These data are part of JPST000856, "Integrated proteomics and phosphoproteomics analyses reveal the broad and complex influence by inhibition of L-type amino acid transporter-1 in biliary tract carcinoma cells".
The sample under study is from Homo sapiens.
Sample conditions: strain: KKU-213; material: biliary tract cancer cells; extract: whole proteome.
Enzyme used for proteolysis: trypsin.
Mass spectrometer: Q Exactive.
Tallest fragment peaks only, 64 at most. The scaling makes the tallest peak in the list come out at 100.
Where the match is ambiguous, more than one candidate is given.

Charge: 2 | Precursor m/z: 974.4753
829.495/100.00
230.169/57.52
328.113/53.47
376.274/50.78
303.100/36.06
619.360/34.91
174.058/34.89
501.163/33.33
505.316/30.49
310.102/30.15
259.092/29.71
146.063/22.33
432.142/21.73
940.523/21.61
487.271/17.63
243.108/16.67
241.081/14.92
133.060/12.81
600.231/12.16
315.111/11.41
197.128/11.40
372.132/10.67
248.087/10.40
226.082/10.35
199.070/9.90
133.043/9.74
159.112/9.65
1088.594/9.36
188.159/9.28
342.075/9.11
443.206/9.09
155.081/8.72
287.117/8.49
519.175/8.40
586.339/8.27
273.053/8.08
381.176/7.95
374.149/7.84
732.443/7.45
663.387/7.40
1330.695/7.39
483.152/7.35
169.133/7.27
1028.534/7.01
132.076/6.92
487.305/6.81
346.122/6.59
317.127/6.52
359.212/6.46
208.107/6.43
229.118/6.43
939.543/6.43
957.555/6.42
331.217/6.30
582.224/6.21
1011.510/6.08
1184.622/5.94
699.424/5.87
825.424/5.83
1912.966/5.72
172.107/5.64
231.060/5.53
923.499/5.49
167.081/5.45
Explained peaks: y_1 = 376.274; y_2 = 505.316; y_3 = 619.360; y_4 = 732.443; y_5 = 829.495; y_6 = 957.555; y_7 = 1088.594; y_9 = 1330.695; b_1 = 174.058; b_2 = 303.100; b_3 = 432.142; b_4 = 519.175; y_2-H2O = 487.305; y_6-H2O = 939.543; y_6-NH3 = 940.523; b_4-H2O = 501.163; b_5-H2O = 600.231; a_1 = 146.063; int EE-H2O = 241.081; int NQ = 243.108; int EE = 259.092; int EES-H2O = 328.113; int EES = 346.122; int NQM = 374.149; cleaved tag = 230.169
Shortlist:
1. [+42.0106]-MEESVNQMQPLNEK[+229.1629] (0.99)
Bond coverage: 12 of 13
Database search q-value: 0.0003
Taxon: Homo sapiens